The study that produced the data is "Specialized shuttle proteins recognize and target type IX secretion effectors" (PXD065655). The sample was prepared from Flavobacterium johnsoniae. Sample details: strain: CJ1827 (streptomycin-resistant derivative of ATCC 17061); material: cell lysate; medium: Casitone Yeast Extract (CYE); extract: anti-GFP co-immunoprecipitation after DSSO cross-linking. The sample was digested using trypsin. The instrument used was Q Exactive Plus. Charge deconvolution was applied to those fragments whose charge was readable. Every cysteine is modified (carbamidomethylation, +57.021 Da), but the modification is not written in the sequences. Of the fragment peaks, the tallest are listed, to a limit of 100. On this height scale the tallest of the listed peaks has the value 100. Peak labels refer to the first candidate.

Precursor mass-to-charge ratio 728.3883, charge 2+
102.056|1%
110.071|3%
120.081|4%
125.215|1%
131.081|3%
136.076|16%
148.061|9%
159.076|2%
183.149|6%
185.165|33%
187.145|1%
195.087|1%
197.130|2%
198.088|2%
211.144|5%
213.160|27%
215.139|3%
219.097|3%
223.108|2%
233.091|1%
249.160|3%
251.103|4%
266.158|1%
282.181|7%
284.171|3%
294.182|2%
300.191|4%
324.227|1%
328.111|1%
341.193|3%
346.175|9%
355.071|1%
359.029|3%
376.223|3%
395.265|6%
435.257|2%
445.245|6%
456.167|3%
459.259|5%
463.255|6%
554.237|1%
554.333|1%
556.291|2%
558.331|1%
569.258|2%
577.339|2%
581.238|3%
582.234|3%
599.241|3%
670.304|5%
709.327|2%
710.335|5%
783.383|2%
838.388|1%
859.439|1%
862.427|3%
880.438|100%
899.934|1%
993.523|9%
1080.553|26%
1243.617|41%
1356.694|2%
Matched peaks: none made
Proposed sequence: unknown
Neutral mass: 1454.762 Da